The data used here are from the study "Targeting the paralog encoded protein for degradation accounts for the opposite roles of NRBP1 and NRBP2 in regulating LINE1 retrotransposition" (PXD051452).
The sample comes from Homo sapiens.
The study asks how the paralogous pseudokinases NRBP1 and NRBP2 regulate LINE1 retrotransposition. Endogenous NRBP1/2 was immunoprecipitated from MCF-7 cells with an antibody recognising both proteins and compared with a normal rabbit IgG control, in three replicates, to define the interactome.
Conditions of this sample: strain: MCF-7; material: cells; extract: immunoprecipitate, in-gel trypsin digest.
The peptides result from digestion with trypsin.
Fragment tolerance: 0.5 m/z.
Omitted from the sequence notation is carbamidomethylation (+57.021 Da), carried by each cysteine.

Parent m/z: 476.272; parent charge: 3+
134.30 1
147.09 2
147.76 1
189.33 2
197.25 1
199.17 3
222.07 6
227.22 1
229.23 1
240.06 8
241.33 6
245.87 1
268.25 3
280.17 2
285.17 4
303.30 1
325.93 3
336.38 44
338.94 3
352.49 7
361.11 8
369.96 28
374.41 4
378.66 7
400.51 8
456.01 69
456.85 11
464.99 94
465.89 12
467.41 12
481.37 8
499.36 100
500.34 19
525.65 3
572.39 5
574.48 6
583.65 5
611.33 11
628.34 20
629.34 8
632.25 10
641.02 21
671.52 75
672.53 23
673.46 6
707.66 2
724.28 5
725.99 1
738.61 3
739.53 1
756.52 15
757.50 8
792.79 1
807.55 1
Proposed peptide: QRVDEKPSLGAVK
Confidence: 99%
PTMs: none | Formula: C61H107N19O20 | Intensity explained: 80% | Bond coverage: 6 of 12 | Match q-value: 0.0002 | From protein: Protein PRRC2B (PRRC2B, Q5JSZ5) | Protein positions: 2188-2200 | Taxon: Homo sapiens | Precursor neutral mass: 1425.794 Da
Assigned peaks: {"374.41": "y4", "574.48": "y6 +SL", "671.52": "y7 +P", "336.38": "y7++", "400.51": "y8++ +K", "464.99": "y9++ +E", "285.17": "b2 +QR", "499.36": "b4 +VD", "628.34": "b5 +E", "756.52": "b6 +K", "456.01": "y9-H2O++", "268.25": "b2-NH3", "481.37": "b4-H2O", "611.33": "b5-NH3", "369.96": "b6-H2O++", "641.02": "b12++ or y12-H2O++", "500.34": "b4 13C", "629.34": "b5 13C", "672.53": "y7 13C", "757.50": "b6 13C"}